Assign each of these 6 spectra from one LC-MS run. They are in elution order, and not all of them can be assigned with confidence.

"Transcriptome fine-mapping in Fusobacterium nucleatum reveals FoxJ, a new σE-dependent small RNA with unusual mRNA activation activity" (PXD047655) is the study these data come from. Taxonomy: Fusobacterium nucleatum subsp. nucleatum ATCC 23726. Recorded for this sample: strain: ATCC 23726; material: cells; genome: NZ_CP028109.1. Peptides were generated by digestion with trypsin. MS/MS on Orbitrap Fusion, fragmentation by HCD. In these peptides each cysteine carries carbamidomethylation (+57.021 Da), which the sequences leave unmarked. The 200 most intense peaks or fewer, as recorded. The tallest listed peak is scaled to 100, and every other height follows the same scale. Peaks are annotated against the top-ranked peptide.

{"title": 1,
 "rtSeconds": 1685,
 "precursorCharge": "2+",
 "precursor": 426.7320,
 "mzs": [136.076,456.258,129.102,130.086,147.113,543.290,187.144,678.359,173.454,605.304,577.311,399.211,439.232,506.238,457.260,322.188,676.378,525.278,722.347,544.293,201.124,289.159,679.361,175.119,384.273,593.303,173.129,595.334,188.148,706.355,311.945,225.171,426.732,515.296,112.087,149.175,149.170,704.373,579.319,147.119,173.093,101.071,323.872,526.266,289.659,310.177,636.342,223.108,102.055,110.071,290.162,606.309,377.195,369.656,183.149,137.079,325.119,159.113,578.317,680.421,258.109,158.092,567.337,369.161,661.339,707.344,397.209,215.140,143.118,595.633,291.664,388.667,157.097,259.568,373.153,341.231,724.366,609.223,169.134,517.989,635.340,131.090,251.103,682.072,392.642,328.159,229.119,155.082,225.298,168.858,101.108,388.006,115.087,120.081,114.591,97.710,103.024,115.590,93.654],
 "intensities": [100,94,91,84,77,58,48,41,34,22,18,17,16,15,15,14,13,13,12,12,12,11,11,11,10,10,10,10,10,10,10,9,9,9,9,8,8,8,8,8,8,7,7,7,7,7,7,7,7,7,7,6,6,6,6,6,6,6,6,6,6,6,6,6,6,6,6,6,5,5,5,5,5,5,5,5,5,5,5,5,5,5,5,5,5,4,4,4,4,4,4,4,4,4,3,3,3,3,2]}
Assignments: imm. K (101.108), imm. R-NH3 (112.087), y1-H2O (129.102), y1-NH3 (130.086), y1-NH3 13C (131.090), imm. Y (136.076), imm. Y 13C (137.079), y1 (147.113), internal SY-CO (223.108), internal SY (251.103), y2 (310.177), b3 (341.231), y3 (397.209), precursor(2+) (426.732), b4-NH3 (439.232), b4 (456.258), b4 13C (457.260), a5 (515.296), b5-H2O (525.278), b5-NH3 (526.266), b5 (543.290), b5 13C (544.293), a6 (678.359), a6 13C (679.361), b6 (706.355)
Interpretation: RIADSYK
Conf.: 45%
Other contenders: none

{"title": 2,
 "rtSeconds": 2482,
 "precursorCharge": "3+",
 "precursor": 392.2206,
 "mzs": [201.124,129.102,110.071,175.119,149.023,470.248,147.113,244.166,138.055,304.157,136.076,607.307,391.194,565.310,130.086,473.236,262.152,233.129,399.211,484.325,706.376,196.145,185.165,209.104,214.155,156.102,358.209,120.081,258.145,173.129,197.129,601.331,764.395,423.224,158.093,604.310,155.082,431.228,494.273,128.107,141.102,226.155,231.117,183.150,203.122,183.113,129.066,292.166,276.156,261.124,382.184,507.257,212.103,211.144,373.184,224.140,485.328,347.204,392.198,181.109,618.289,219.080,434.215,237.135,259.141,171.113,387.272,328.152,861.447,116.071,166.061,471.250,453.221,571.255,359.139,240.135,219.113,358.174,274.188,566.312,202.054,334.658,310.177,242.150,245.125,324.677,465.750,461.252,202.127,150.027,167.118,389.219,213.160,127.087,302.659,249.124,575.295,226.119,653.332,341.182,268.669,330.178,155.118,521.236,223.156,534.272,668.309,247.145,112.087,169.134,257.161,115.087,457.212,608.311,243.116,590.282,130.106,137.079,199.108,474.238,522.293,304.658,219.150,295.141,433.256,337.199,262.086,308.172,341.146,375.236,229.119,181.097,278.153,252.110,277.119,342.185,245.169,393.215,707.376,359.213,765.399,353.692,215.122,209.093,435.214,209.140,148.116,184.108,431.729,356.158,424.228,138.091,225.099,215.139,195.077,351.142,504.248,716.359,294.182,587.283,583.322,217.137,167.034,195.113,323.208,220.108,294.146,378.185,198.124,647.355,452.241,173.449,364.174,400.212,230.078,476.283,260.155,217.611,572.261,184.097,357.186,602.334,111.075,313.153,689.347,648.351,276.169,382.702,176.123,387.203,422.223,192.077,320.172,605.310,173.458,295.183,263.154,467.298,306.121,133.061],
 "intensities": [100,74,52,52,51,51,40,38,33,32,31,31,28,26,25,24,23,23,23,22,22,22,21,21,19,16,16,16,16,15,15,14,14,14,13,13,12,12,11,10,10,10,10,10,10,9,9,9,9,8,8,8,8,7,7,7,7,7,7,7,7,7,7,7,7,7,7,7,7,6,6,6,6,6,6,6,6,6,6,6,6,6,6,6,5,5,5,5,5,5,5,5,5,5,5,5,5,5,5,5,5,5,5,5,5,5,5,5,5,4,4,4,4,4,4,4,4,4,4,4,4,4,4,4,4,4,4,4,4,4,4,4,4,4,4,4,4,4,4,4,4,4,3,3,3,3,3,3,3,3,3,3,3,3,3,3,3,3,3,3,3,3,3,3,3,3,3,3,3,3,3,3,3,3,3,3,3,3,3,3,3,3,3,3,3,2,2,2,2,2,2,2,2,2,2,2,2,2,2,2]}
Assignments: imm. H (110.071), imm. H 13C (111.075), imm. R-NH3 (112.087), y1-NH3 (158.093), y1 (175.119), y1 13C (176.123), y2-NH3 (245.125), y2 (262.152), y2 13C (263.154), y5(2+) (304.157), y5(2+) 13C (304.658), internal VHA (308.172), y6(2+) (353.692), y3-NH3 (382.184), y3 (399.211), y3 13C (400.212), y4-H2O (452.241), y4-NH3 (453.221), y8-NH3(2+) (465.750), y4 (470.248), y4 13C (471.250), y9-NH3(2+) (522.293), y5-NH3 (590.282), y5 (607.307), y5 13C (608.311), y6-NH3 (689.347), y6 (706.376), y6 13C (707.376)
Interpretation: NIQIVHAHSR
Conf.: 95%
Other contenders: none
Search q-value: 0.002

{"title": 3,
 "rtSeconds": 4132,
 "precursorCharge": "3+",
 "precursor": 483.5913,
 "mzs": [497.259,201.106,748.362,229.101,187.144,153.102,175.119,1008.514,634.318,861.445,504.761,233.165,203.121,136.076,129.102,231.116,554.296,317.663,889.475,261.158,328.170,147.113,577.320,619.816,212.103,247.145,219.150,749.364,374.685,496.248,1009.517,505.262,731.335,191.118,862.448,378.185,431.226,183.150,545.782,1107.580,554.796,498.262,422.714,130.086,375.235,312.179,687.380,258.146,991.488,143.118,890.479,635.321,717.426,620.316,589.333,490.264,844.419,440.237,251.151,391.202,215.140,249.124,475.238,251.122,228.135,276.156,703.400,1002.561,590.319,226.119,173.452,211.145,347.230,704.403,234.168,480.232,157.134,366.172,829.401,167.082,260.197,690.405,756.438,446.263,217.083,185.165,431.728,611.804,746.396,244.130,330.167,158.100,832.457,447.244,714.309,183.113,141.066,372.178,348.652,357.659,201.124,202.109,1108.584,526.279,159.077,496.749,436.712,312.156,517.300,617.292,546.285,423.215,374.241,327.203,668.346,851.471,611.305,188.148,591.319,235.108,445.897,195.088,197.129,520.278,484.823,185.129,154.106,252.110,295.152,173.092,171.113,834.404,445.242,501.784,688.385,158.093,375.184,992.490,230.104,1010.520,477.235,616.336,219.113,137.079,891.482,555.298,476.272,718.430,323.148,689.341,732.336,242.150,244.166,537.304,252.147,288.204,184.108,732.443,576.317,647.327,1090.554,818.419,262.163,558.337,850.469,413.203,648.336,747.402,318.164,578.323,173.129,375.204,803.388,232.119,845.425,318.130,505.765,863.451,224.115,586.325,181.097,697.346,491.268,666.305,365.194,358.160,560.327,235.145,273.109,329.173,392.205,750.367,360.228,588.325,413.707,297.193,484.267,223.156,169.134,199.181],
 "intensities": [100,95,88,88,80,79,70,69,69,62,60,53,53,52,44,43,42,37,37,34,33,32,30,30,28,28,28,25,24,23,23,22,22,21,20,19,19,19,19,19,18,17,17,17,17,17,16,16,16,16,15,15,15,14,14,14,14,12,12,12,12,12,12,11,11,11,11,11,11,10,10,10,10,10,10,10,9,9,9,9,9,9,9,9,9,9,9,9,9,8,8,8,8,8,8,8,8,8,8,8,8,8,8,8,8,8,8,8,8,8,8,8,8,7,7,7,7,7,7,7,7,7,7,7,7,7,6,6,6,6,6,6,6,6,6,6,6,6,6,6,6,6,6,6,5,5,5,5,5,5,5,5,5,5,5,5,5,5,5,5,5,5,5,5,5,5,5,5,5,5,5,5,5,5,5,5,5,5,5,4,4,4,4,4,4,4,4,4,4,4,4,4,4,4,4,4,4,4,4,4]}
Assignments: y1-NH3 (158.093), y1 (175.119), a2 (183.150), b2 (211.145), y2-NH3 (295.152), y2 (312.179), y5(2+) (317.663), y5(2+) 13C (318.164), internal HGQ (323.148), internal PMV (328.170), internal PMV 13C (329.173), internal VFL (360.228), internal LNH (365.194), y6-NH3(2+) (366.172), y6(2+) (374.685), y6(2+) 13C (375.184), internal FLN (375.204), internal MVF (378.185), y7-NH3(2+) (422.714), y7-NH3(2+) 13C (423.215), y7(2+) (431.226), y7(2+) 13C (431.728), y3 (440.237), y11(3+) (445.897), internal PMVF (475.238), y4-NH3 (480.232), internal MVFL (491.268), y8-NH3(2+) (496.248), y8-NH3(2+) 13C (496.749), y4 (497.259), y4 13C (498.262), y8(2+) (504.761), y8(2+) 13C (505.262), y8(2+) 13C2 (505.765), y9-NH3(2+) (545.782), y9-NH3(2+) 13C (546.285), y9(2+) (554.296), y9(2+) 13C (554.796), y9(2+) 13C2 (555.298), a5 (560.327), b5 (588.325), y10-NH3(2+) (611.305), y10-NH3(2+) 13C (611.804), y5-NH3 (617.292), y10(2+) (619.816), y10(2+) 13C (620.316), y5 (634.318), y5 13C (635.321), y11(2+) (668.346), y6-NH3 (731.335), y6-NH3 13C (732.336), y6 (748.362), y6 13C (749.364), y6 13C2 (750.367), y7-NH3 (844.419), y7-NH3 13C (845.425), y7 (861.445), y7 13C (862.448), y7 13C2 (863.451), y8-NH3 (991.488), y8-NH3 13C (992.490), y8 (1008.514), y8 13C (1009.517), y8 13C2 (1010.520), y9-NH3 (1090.554), y9 (1107.580), y9 13C (1108.584)
Interpretation: IPMVFLNHGQHR
Conf.: 99%
Other contenders: none
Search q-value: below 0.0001 | Organism: Fusobacterium nucleatum

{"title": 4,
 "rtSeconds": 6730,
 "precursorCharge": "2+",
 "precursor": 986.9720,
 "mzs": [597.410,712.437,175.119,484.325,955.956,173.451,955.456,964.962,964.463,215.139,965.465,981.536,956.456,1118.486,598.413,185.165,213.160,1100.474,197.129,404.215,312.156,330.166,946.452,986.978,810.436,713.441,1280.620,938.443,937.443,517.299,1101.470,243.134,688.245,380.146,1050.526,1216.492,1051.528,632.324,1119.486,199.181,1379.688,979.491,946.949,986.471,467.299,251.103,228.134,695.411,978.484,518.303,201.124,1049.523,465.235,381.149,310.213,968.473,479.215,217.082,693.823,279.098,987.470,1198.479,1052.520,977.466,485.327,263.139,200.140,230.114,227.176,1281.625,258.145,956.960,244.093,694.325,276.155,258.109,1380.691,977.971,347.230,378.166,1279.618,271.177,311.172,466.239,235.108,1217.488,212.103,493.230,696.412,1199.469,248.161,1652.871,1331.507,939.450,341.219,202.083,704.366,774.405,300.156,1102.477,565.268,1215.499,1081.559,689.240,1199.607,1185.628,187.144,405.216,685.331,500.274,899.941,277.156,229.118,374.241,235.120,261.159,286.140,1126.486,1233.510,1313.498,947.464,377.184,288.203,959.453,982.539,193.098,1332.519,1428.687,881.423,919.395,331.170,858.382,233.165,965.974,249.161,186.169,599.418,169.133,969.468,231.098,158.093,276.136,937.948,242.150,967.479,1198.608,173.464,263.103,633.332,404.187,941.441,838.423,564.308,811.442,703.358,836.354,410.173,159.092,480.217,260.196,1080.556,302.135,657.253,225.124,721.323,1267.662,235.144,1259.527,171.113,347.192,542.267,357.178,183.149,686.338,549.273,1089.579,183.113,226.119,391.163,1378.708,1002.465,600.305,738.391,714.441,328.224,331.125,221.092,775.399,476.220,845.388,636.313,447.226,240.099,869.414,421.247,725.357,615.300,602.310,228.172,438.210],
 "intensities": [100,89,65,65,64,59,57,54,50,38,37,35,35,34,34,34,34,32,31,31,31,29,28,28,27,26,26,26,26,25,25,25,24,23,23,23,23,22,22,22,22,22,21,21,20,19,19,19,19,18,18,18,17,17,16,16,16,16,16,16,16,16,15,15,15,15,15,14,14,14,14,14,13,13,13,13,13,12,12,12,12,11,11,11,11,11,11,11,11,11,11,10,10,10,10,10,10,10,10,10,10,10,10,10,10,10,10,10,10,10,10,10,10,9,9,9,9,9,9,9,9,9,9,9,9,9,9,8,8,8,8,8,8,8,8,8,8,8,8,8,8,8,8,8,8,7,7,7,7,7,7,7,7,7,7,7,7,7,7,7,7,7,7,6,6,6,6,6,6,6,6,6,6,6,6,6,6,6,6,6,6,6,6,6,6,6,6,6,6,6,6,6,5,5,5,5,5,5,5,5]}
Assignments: no assignments
Interpretation: unidentified

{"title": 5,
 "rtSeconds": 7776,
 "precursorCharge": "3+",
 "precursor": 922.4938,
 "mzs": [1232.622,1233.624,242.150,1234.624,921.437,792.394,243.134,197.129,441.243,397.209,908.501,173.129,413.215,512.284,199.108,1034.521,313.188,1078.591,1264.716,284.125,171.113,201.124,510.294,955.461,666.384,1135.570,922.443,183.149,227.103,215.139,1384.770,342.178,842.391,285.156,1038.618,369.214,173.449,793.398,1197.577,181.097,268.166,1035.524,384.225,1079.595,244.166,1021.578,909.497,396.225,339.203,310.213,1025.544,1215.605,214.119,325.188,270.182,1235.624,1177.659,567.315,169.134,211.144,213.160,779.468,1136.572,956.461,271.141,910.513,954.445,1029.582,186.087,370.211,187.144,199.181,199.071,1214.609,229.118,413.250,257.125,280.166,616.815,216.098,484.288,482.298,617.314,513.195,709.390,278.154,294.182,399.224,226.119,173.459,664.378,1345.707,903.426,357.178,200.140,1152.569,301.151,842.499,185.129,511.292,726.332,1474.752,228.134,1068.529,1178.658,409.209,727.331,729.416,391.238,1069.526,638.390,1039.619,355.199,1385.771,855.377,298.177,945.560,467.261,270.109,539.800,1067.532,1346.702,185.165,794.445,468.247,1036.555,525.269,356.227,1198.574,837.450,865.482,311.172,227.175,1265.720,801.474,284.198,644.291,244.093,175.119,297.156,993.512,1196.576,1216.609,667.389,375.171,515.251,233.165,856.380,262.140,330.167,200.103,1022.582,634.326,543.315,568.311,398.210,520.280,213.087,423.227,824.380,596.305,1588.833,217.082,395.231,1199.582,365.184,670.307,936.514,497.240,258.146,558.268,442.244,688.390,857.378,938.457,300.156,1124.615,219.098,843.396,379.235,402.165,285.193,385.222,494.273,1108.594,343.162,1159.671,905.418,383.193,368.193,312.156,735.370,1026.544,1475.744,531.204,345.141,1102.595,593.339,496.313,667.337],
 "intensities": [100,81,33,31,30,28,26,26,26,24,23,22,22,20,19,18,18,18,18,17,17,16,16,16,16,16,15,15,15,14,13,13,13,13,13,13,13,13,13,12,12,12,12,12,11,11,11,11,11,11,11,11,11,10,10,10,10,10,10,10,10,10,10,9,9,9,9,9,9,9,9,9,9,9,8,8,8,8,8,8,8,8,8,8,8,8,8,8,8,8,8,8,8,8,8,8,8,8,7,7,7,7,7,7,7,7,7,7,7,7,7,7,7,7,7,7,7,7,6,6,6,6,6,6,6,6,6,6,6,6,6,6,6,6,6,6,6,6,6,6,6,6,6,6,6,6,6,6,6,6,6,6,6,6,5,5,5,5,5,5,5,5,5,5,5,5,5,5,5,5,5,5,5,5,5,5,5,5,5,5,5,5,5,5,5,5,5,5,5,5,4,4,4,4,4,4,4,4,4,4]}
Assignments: no assignments
Interpretation: no peptide assigned
Several fragments fit a peptide of similar m/z: AAVAAGAPEGLIGVIEIPTIEGTNELMK (3+), giving b3 (242.150), y2 (278.154), b4 (313.188), b5 (384.225), y3 (391.238), b6 (441.243), b7 (512.284), y4 (520.280), y5 (634.326), y6 (735.370), y7 (792.394), y8 (921.437), y9 (1034.521), b13 (1078.591), y10 (1135.570), b14 (1177.659), y11 (1232.622), y12 (1345.707), y13 (1474.752)

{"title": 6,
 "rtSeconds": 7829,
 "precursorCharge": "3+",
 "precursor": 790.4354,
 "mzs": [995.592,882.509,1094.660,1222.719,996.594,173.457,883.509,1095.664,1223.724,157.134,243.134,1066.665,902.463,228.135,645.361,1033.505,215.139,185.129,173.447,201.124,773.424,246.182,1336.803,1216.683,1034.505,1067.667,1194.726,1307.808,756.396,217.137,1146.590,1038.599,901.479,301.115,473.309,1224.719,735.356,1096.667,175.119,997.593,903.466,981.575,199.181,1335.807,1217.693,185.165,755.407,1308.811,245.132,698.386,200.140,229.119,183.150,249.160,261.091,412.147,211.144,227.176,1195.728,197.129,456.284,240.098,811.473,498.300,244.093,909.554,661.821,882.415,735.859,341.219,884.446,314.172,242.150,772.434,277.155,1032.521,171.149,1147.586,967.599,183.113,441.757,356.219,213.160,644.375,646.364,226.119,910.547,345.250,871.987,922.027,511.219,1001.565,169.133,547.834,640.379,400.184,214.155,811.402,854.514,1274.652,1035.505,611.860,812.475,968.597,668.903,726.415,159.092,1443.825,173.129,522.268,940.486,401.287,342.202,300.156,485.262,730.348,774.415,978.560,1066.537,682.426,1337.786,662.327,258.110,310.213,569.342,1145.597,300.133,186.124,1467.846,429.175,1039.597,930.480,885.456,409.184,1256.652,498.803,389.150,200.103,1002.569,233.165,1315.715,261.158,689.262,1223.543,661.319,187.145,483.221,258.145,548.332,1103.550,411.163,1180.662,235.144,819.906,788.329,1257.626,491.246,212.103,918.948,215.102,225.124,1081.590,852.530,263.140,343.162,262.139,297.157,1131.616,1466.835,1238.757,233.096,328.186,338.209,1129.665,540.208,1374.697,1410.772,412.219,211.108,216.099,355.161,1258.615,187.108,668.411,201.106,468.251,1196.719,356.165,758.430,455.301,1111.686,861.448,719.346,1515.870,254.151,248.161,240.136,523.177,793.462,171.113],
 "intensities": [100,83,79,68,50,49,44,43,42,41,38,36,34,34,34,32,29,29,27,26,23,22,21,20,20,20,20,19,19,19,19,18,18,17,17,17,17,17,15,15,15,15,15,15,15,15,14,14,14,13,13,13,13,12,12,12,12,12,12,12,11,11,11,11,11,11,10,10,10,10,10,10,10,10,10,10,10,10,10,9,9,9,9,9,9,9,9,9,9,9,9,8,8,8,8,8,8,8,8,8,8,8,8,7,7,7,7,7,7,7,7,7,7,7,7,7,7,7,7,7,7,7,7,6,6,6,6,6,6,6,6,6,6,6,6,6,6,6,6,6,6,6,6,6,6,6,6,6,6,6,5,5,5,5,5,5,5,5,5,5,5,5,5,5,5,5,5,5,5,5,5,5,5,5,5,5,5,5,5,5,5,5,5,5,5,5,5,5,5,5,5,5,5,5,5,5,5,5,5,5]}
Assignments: b2 (171.113), y3(2+) (173.129), y2 (246.182), b3 (300.156), internal QGD (301.115), y6-H2O(2+) (314.172), internal LEL-H2O (338.209), internal DQV (343.162), y3 (345.250), internal LEL (356.219), internal MEQ (389.150), internal GDQV (400.184), internal QGDQ (429.175), y4-H2O (455.301), y4-NH3 (456.284), y4 (473.309), b10(2+) (547.834), b10(2+) 13C (548.332), b11(2+) (611.860), y6 (645.361), y6 13C (646.364), b12(2+) (668.411), y7-H2O (755.407), y7-NH3 (756.396), y7 (773.424), y15(2+) (871.987), y8-H2O (884.446), y8-H2O 13C (885.456), y8 (902.463), y8 13C (903.466), b9 (981.575), y9 (1033.505), y9 13C (1034.505), y9 13C2 (1035.505), a10 (1066.665), a10 13C (1067.667), b10 (1094.660), b10 13C (1095.664), b10 13C2 (1096.667), y10 (1146.590), y10 13C (1147.586), a11 (1194.726), a11 13C (1195.728), b11 (1222.719), b11 13C (1223.724), b11 13C2 (1224.719), y11-H2O (1256.652), y11-NH3 (1257.626), y11 (1274.652), a12 (1307.808), a12 13C (1308.811), b12 (1335.807), b12 13C (1336.803), b13 (1466.835), b13 13C (1467.846)
Interpretation: GLEGLRLELIQLMEQGDQVVK picked at isotope +1
Conf.: 90%
Other contenders: none